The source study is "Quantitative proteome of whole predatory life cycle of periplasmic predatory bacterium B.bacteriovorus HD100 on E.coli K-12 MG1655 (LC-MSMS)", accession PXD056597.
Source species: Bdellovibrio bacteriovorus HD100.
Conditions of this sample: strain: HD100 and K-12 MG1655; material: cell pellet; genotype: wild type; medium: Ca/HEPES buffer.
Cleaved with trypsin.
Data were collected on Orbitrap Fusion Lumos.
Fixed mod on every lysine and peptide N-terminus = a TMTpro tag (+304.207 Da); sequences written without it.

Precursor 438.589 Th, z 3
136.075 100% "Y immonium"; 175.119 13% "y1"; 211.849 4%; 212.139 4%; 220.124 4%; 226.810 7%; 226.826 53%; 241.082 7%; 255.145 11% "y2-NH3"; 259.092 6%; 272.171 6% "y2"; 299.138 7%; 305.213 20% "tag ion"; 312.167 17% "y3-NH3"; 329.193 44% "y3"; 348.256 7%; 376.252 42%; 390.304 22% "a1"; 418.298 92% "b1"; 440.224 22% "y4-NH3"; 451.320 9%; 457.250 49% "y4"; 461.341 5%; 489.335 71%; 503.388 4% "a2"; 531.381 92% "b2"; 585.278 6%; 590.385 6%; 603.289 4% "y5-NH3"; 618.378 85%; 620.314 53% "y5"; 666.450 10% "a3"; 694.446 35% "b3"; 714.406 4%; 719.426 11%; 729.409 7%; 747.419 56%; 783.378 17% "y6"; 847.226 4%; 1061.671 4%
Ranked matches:
- ILYYQGPR, 99%
PTMs: only the fixed ones
Matched intensity: 60%
Source protein: PA14 domain-containing protein (Bd3184, Q6MIH4)
Protein positions: 219-226
Organism: Bdellovibrio bacteriovorus